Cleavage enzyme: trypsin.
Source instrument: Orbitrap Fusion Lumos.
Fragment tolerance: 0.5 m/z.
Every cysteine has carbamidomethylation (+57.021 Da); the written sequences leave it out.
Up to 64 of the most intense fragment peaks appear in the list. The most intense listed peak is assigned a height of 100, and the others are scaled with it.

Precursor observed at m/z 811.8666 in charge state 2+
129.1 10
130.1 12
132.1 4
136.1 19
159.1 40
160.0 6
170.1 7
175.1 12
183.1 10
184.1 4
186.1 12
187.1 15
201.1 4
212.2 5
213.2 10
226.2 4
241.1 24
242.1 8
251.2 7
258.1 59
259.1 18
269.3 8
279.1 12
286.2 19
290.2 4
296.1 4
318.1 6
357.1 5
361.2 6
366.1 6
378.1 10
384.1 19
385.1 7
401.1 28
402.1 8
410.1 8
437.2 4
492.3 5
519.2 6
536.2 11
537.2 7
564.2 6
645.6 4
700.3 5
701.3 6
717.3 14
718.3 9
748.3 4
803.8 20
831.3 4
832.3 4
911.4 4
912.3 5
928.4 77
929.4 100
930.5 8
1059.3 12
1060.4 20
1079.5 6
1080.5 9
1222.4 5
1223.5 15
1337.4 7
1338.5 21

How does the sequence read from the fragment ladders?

With a charge of 2+, the precursor at m/z 811.8666 amounts to 1621.719 Da as a neutral molecule.

We read the y series from the C-terminus, starting from water plus a proton (19.018):
y1 175.1: +156.1 = R
y2 361.2: +186.1 = W
y3 492.3: +131.1 = M
y5 717.3: +225.0 = a gap, perhaps K/Q + P
y6 831.3: +114.0 = N
y7 928.4: +97.1 = P
y8 1059.3: +130.9 = M
y9 1222.4: +163.1 = Y
y10 1337.4: +115.0 = D
Taking the last y ion from MH+ leaves 285.3 = a gap, perhaps E + R, or V + W

We read the b series from the N-terminus, starting from a proton (1.007):
b2 286.2: +285.2 = a gap, perhaps E + R, or V + W
b3 401.1: +114.9 = D
b4 564.2: +163.1 = Y

Result: {285.2}DYMPN{225.0}MWR, incomplete where a mass is shown.

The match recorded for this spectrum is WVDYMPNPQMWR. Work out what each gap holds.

WV weighs 285.148, for the gap of 285.2.
PQ weighs 225.111, for the gap of 225.0.
The whole peptide comes to 1621.717 Da, against 1621.719 measured.

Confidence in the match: 99%
Peak annotations:
y(1): 175.1
y(2): 361.2
y(3): 492.3
y(5): 717.3
y(6): 831.3
y(7): 928.4
y(8): 1059.3
y(9): 1222.4
y(10): 1337.4
b(2): 286.2
b(3): 401.1
b(4): 564.2
y(5)-NH3: 700.3
y(7)-NH3: 911.4
b(3)-NH3: 384.1
a(2): 258.1
a(4): 536.2
precursor-NH3++: 803.8
immonium Y: 136.1
b(3) M+1: 402.1